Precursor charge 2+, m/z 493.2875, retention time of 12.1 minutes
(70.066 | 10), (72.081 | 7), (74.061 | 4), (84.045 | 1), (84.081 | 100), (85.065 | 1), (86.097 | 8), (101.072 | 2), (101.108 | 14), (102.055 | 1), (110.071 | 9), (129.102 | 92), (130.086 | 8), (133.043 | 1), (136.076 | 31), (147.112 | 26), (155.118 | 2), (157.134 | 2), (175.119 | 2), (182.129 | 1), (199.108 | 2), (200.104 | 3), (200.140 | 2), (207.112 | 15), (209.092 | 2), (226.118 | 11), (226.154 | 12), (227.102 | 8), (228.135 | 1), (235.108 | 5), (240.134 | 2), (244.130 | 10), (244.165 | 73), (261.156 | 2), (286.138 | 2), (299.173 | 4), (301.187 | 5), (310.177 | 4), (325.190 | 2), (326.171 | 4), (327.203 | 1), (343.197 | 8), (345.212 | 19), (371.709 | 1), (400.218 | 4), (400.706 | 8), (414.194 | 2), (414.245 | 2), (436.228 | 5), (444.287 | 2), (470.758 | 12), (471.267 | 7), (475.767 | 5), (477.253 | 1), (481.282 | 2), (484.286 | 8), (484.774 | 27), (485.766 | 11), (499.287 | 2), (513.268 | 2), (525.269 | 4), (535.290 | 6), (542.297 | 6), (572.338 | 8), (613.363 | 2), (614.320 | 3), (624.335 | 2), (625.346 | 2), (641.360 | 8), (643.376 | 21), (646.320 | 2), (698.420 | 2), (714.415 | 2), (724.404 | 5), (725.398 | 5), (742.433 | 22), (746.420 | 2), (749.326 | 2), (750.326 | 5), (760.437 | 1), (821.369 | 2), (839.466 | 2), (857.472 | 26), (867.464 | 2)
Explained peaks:
147.112  y1
244.165  y2
345.212  y3
572.338  y5
643.376  y6
857.472  y8
244.130  b2
343.197  b3
542.297  b5
641.360  b6
371.709  b7++
839.466  b8
129.102  y1-H2O
130.086  y1-NH3
226.154  y2-H2O
327.203  y3-H2O
226.118  b2-H2O
227.102  b2-NH3
325.190  b3-H2O
326.171  b3-NH3
199.108  b4-NH3++
525.269  b5-NH3
624.335  b6-NH3
724.404  b7-H2O
101.108  a1
613.363  a6
484.286  prec-H2O++
484.774  prec-NH3++
200.104  internal AQ
200.140  internal QV-CO
228.135  internal QV
286.138  internal DVA
299.173  internal VAQ
400.218  internal AQVT
70.066  immonium P
72.081  immonium V
74.061  immonium T
84.045  immonium Q-NH3
84.081  immonium K-NH3
101.072  immonium Q
Proposed sequence: KDVAQVTPK - high
Modified residues: none; Chemical formula: C43H76N12O14; Error: +0.1 ppm; Share of listed intensity explained: 73%; Bonds covered: 8 of 8; Residues the ladder does not order: none

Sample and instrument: The material is from Nasonia vitripennis. The proteins were cleaved with trypsin. Instrument used: Q Exactive HF.